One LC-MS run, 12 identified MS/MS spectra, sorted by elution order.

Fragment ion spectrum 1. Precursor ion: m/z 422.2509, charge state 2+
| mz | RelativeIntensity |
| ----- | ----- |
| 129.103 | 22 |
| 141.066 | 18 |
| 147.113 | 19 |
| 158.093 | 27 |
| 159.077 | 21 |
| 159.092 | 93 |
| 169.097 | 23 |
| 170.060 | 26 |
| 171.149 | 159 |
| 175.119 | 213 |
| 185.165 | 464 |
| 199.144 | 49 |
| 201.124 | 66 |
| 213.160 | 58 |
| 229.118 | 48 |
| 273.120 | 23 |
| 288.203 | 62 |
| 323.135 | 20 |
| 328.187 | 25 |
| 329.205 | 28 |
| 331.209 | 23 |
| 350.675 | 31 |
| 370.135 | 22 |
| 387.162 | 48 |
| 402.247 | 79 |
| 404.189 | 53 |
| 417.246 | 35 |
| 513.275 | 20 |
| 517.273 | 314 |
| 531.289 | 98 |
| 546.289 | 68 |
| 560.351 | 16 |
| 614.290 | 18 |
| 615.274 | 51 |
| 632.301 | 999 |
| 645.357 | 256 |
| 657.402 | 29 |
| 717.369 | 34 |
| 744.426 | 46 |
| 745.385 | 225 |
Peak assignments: y1 +R = 175.119, y2 +I = 288.203, y3 +E = 417.246, y4 +E = 546.289, y5 +V = 645.357, y6 +V = 744.426, b2 +VV = 199.144, y1-NH3 = 158.093, a2 = 171.149
Possible identities:
1. VVVEEIR [firm, 99%]
Probable co-eluting peptide: VIDLNDR (2+, m/z 422.73): b2 = 213.160, b3 = 328.187, y3 = 404.189, y4 = 517.273, y5 = 632.301, y6 = 745.385

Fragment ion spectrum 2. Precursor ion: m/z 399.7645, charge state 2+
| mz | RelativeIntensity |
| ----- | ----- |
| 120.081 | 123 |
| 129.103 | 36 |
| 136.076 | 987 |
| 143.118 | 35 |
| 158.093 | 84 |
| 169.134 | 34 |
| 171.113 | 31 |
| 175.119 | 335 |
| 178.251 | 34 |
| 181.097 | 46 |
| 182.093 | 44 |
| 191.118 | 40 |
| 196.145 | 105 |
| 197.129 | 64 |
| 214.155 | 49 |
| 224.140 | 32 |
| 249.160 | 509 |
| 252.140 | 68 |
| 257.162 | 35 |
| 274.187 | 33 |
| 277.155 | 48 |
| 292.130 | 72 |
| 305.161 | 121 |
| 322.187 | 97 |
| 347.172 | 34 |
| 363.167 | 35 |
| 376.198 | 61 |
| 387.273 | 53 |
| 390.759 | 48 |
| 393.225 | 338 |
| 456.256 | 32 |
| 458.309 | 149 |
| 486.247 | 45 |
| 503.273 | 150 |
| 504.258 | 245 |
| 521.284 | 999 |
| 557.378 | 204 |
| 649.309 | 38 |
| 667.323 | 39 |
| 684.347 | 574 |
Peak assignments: y1 +R = 175.119, y2 +V = 274.187, y3 +I = 387.273, y4 +A = 458.309, y5 +V = 557.378, y1-NH3 = 158.093, y2-NH3 = 257.162, b2-H2O = 224.140, a2 = 214.155, precursor-H2O^2 = 390.759
Possible identities:
1. QIVAIVR [firm, 99%]

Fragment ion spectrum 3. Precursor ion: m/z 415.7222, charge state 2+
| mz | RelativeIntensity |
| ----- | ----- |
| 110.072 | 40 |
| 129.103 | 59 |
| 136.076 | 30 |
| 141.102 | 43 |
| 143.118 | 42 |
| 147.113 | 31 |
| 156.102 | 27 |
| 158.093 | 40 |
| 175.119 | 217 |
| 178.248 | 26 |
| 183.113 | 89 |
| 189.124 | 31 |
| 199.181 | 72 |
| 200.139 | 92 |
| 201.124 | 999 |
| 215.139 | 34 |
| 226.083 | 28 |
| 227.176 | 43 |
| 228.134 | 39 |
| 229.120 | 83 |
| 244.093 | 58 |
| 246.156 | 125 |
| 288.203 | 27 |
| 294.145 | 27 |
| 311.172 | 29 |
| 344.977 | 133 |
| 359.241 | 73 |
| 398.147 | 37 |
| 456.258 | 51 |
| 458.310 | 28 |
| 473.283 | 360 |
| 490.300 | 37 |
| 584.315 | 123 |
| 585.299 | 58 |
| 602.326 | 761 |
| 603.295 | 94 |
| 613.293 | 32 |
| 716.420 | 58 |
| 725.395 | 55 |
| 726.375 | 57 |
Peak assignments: y1 +R = 175.119, y2 +A = 246.156, y3 +I = 359.241, y4 +N = 473.283, y5 +E = 602.326, b2 +DL = 229.120, y1-NH3 = 158.093, y4-NH3 = 456.258, y5-H2O = 584.315, a2 = 201.124, int NI-CO = 200.139, int EN-H2O = 226.083, int NI = 228.134, int EN = 244.093
Possible identities:
1. DLENIAR [firm, 99%]

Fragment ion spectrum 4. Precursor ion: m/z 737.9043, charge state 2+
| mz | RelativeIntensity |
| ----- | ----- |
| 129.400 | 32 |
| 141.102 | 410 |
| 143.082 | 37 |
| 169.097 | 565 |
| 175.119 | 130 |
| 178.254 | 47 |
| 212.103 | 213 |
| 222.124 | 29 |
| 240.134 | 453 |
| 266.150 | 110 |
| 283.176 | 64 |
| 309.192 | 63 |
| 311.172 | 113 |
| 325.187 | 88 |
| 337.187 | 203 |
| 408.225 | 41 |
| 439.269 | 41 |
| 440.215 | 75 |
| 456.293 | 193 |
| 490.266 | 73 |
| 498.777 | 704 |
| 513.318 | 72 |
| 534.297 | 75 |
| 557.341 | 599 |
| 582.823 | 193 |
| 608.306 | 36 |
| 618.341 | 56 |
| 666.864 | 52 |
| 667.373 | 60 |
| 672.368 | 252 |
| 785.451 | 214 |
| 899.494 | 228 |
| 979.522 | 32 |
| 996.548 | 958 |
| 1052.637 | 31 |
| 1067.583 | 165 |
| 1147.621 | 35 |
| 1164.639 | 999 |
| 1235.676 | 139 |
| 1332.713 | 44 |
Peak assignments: y1 +R = 175.119, y4 +PAI = 456.293, y5 +T = 557.341, y6 +D = 672.368, y7 +L = 785.451, y8 +N = 899.494, y9 +P = 996.548, y9^2 = 498.777, y10 +A = 1067.583, y10^2 = 534.297, y11 +P = 1164.639, y11^2 = 582.823, y12 +A = 1235.676, y12^2 = 618.341, y13^2 +P = 666.864, b2 +AA = 143.082, b3 +P = 240.134, b4 +A = 311.172, b5 +P = 408.225, y4-NH3 = 439.269, y9-NH3 = 979.522, y9-NH3^2 = 490.266, y11-NH3 = 1147.621, b3-H2O = 222.124, a4 = 283.176, int AP-CO = 141.102, int AP = 169.097, int PN = 212.103, int PAP = 266.150, int PNL = 325.187, int APAP = 337.187, int PNLD = 440.215, int PAPNLD = 608.306
Possible identities:
1. AAPAPAPNLDTPAIR [firm, 99%]

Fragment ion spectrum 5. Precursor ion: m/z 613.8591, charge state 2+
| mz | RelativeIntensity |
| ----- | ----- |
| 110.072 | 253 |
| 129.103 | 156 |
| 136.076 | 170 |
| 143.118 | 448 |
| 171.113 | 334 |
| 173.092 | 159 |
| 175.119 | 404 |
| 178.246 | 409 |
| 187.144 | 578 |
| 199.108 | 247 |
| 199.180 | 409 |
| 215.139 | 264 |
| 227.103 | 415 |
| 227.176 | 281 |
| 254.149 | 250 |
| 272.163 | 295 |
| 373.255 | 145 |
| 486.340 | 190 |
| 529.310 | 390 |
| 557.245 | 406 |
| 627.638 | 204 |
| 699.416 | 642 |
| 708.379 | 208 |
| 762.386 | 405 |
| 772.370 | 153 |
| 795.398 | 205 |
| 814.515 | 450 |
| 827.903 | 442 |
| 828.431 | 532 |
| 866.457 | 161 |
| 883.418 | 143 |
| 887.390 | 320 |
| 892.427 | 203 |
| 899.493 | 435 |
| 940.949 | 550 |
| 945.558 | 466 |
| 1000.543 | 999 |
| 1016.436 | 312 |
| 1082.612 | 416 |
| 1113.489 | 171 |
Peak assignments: y1 +R = 175.119, y5 = 529.310, y7 +GI = 699.416, y9 +AE = 899.493, y10 +T = 1000.543, b2 +IL = 227.176, a2 = 199.180
Possible identities:
1. ILTAEGIASVPR [good, 90%]
Probable co-eluting peptide: VATLGEPEMGC[Carbamidomethyl]SHHMGGTILVVR (4+, m/z 613.55): b2 = 171.113, b3 = 272.163, y3 = 373.255, y4 = 486.340, y8 = 814.515, y9 = 945.558, y10 = 1082.612

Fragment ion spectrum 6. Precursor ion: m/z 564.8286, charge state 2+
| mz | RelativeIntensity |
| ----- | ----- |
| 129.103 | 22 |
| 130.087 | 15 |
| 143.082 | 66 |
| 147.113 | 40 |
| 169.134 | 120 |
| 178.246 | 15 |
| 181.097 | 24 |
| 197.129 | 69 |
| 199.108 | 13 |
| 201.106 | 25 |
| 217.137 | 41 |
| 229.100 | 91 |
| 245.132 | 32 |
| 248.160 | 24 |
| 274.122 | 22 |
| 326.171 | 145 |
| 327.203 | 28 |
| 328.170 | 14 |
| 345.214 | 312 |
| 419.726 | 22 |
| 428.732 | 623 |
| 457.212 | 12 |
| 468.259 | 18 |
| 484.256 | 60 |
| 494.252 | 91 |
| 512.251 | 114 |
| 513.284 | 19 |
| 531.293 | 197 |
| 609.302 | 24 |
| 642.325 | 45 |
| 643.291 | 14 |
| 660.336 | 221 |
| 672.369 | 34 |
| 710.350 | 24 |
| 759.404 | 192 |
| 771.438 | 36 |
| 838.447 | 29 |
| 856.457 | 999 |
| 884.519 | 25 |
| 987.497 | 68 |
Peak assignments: y1 +K = 147.113, y7 = 672.369, y8 +V = 771.438, y9 +I = 884.519, b2 +ML = 245.132, y1-H2O = 129.103, y1-NH3 = 130.087, y5-H2O = 484.256, a2 = 217.137
Possible identities:
1. MLIVGLNGSPK [good, 90%]
Probable co-eluting peptide: AAMPVEWPTK (2+, m/z 565.29): b2 = 143.082, y2 = 248.160, b3 = 274.122, y3 = 345.214, y4 = 531.293, y5 = 660.336, y6 = 759.404, y7 = 856.457, y8 = 987.497

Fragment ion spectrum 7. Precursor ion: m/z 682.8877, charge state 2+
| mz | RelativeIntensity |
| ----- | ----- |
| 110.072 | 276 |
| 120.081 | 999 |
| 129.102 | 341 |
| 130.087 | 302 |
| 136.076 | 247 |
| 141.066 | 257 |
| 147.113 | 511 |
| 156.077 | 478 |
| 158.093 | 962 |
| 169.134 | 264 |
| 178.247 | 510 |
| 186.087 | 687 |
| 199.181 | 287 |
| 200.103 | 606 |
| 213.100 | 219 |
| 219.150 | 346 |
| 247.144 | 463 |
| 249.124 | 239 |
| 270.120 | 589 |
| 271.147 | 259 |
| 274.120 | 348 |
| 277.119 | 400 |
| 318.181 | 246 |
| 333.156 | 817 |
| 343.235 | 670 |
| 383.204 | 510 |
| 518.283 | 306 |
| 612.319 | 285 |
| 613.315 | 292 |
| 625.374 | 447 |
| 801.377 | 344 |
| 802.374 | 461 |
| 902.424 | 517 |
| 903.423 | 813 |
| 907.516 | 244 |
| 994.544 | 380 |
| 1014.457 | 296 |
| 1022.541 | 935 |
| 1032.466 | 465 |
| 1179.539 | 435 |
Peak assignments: y1 +K = 147.113, y3 +PV = 343.235, y11^2 = 625.374, b9 = 1022.541, y1-H2O = 129.102, y1-NH3 = 130.087, a2 = 274.120, a9 = 994.544
Possible identities:
1. DWPRPVSLAPVK [good, 90%]

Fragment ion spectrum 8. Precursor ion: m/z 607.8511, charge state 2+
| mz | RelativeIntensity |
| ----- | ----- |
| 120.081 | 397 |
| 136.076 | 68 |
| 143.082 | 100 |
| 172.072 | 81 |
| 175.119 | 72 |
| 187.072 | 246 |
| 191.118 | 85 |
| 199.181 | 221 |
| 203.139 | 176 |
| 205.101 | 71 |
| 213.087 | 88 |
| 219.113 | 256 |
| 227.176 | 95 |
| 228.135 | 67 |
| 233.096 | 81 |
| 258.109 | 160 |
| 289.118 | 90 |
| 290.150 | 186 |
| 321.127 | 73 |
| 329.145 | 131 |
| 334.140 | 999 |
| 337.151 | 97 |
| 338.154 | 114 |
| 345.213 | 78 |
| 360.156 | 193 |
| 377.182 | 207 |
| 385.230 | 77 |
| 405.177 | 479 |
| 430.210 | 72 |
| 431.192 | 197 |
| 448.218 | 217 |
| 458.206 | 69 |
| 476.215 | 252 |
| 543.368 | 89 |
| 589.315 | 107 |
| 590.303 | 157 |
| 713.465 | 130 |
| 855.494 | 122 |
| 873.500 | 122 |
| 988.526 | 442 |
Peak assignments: y1 +R = 175.119, y5 = 543.368, y7 +GI = 713.465, y8 +C[Carbamidomethyl] = 873.500, y9 +D = 988.526, b2 +II = 227.176, a2 = 199.181
Possible identities:
1. IIDC[Carbamidomethyl]GIVAVVR [firm, 99%]

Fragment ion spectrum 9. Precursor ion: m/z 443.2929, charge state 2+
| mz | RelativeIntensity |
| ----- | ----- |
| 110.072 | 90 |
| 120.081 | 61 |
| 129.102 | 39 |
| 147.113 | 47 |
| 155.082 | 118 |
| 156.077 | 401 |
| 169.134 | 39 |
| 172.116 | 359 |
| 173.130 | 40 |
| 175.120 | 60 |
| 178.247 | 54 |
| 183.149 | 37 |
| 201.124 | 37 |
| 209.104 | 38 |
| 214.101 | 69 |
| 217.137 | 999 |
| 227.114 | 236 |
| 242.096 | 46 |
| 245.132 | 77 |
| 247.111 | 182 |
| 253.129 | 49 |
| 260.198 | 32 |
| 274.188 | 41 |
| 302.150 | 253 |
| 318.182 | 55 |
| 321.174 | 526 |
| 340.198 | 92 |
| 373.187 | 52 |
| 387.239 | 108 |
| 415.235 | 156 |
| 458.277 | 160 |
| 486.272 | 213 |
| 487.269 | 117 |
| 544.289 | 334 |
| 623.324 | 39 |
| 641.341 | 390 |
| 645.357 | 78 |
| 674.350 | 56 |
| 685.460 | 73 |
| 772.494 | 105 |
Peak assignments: y1 +K = 147.113, y2 +L = 260.198, y6 = 685.460, y7 +S = 772.494, b2 +LS = 201.124, y1-H2O = 129.102, a2 = 173.130
Possible identities:
1. LSLQLALK [good, 90%]

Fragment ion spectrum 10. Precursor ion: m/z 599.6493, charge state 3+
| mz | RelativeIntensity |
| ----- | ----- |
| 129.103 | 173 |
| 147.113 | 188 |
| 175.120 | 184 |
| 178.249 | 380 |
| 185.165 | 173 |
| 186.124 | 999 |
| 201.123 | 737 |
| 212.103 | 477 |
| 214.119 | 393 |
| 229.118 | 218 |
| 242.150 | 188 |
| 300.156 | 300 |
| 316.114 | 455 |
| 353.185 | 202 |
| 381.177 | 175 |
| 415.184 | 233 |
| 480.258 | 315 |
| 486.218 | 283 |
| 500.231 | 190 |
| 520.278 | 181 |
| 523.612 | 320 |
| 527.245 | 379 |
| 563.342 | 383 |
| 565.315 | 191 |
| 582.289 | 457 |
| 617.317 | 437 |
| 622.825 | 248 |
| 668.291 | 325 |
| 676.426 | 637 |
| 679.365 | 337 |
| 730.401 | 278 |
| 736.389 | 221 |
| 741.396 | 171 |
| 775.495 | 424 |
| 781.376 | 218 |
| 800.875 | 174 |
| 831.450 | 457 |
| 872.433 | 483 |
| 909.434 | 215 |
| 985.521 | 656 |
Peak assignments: y1 +R = 175.120, y4 +FAS = 480.258, y5 +H = 617.317, y6 +L = 730.401, y7 +T = 831.450, y10^2 +ANL = 565.315, y11^2 +D = 622.825, y12^2 +L = 679.365, y13^2 +N = 736.389, y14^3 +P = 523.612, b2 +DL = 229.118, y5-H2O^2 = 300.156, a2 = 201.123
Possible identities:
1. DLPNLDANLTLHFASR [firm, 99%]

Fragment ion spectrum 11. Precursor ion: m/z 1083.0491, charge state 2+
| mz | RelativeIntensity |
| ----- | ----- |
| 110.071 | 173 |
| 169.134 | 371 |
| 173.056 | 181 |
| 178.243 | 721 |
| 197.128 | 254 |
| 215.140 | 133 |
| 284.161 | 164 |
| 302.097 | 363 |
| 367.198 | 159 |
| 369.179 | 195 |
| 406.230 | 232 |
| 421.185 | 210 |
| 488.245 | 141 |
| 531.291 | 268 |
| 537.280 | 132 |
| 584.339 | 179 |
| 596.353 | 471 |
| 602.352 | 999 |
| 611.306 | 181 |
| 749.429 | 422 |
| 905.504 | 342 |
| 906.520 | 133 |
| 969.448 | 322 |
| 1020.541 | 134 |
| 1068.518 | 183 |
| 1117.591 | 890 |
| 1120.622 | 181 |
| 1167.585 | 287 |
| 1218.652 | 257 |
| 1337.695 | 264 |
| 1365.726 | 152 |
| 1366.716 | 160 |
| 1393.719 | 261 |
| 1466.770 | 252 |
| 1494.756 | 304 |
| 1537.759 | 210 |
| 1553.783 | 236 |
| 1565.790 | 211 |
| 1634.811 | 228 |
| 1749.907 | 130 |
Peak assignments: y4 = 537.280, y8 = 969.448, y9 +V = 1068.518, y10 +V = 1167.585, y12 +GI = 1337.695, y14 +AE = 1537.759
Possible identities:
1. SDVGVAVAEGIVVGYPDNTFR [good, 90%]
Probable co-eluting peptide: GDELPVSTFTPDGVFPVGTTK (2+, m/z 1082.54): b2 = 173.056, b3 = 302.097, y4 = 406.230, y6 = 602.352, b6 = 611.306, y7 = 749.429, y10 = 1020.541, y11 = 1117.591, y14 = 1466.770, y17 = 1749.907

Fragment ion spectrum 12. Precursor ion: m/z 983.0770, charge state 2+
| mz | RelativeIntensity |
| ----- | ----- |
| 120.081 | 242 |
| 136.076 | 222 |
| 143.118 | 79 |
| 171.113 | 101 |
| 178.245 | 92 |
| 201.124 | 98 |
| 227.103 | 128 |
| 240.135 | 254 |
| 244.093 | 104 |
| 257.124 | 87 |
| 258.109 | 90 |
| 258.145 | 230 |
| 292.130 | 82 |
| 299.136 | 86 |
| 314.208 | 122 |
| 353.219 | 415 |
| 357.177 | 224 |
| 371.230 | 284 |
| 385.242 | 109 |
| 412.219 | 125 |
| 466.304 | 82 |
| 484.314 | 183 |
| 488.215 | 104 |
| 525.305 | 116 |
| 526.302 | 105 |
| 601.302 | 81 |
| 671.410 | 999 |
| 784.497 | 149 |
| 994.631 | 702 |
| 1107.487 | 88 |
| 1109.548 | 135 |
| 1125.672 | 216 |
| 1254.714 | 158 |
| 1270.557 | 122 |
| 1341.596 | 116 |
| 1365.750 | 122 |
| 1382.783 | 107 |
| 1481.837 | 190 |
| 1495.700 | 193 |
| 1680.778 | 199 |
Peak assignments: y6 = 671.410, y7 +L = 784.497, y9 +PL = 994.631, y10 +M = 1125.672, y11 +E = 1254.714, y12 +Q = 1382.783, y13 +V = 1481.837, b2 +AV = 171.113, b3 +S = 258.145, b4 +L = 371.230, b5 +I = 484.314, y12-NH3 = 1365.750, b3-H2O = 240.135, b4-H2O = 353.219, b5-H2O = 466.304, a2 = 143.118, int SL = 201.124, int QE = 258.109, int PNS = 299.136, int SLI = 314.208, int VQE = 357.177, int LPNS = 412.219, int VQEM = 488.215, int PNSLL = 525.305
Possible identities:
1. AVSLIVQEMPLLPNSLLK [firm, 99%]

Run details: Species: Moorella thermoacetica ATCC 39073. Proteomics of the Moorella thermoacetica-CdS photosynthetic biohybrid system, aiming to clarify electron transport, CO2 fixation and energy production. The sample: strain: ATCC 39073. Cleaved with trypsin. Spectra were recorded on Orbitrap Fusion Lumos using HCD fragmentation.